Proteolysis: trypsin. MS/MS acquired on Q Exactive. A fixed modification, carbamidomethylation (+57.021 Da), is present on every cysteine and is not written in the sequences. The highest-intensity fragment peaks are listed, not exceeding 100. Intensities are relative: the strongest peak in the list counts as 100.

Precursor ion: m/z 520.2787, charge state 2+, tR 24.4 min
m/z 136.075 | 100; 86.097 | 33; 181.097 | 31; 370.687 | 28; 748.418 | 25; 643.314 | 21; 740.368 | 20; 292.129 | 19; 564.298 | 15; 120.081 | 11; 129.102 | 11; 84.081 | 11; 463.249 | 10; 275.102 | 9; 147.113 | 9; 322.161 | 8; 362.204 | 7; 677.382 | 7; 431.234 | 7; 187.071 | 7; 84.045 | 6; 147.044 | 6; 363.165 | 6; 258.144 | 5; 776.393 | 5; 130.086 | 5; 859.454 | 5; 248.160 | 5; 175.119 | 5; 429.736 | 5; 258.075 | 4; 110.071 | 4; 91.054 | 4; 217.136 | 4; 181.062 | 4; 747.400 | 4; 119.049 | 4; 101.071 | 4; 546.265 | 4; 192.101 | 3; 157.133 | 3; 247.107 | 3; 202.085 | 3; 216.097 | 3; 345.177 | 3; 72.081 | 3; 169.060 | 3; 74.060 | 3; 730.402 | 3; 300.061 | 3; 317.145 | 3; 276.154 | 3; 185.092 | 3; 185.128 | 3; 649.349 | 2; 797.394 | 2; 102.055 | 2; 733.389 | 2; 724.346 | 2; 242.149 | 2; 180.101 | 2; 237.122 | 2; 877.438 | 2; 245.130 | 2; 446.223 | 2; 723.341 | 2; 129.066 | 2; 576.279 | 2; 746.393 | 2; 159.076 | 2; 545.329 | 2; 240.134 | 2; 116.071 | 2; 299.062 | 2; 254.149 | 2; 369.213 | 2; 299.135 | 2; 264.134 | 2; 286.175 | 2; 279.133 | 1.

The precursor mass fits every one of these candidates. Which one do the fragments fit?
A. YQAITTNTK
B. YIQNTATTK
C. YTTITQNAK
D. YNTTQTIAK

A: YQAITTNTK.

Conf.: 0.90
Assigned peaks: y1 +K at 147.113; y2 +T at 248.160; y3 +N at 362.204; y4 +T at 463.249; y5 +T at 564.298; y6 +I at 677.382; y7 +A at 748.418; b2 +YQ at 292.129; b3 +A at 363.165; y1-H2O at 129.102; y1-NH3 at 130.086; y3-NH3 at 345.177; y4-NH3 at 446.223; y7-H2O at 730.402; y8-NH3 at 859.454; y8-H2O²⁺ at 429.736; b2-NH3 at 275.102; a2 at 264.134; internal AI-CO at 157.133; internal AI at 185.128; internal TN at 216.097; internal AIT at 286.175; internal TTN-H2O at 299.135; internal TTN at 317.145; imm. T at 74.060; imm. Q-NH3 at 84.045; imm. K-NH3 at 84.081; imm. L/I at 86.097; imm. Q at 101.071; imm. Y at 136.075